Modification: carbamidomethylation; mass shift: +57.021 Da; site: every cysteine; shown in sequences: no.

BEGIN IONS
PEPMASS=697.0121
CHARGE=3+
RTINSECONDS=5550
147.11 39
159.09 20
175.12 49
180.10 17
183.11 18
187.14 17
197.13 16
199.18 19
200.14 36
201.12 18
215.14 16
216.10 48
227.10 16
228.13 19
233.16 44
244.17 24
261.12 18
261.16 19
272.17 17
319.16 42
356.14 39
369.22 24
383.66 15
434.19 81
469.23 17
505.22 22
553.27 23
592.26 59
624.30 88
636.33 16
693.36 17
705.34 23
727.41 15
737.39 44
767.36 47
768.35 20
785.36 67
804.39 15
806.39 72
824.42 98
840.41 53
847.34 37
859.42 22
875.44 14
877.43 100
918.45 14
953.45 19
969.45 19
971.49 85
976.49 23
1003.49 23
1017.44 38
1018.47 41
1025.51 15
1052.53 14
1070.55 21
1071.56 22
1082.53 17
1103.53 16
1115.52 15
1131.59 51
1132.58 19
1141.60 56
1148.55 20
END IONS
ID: QVTTPEEISQVATISAN[Deamidated]GDK (confidence 0.99)
Precursor mass error: -3.7 ppm
Intensity explained: 34%
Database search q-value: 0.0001
From protein: Heat shock protein 60 (MEDL_10529, A0A8S3QF81)
Neutral mass: 2088.014 Da
Peak assignments: y1 = 147.11, a2 = 200.14, b2 = 228.13, y3 = 319.16, int(PEE) = 356.14, y4 = 434.19, int(PEEI) = 469.23, y5 = 505.22, y6 = 592.26, y7 = 705.34, b7-H2O = 767.36, b7 = 785.36, y8 = 806.39, y9-H2O = 859.42, y9 = 877.43, y10 = 976.49

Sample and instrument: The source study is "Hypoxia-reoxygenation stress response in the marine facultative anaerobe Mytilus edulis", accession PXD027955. Sampled organism(s): Mytilus edulis. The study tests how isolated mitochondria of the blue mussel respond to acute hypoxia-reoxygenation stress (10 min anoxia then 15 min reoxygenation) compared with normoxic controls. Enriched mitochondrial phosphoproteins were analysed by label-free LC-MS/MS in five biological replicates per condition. The sample: material: digestive gland mitochondria; extract: phosphoprotein enrichment; treatment: normoxic control. The digesting enzyme was trypsin. MS instrument: Q Exactive.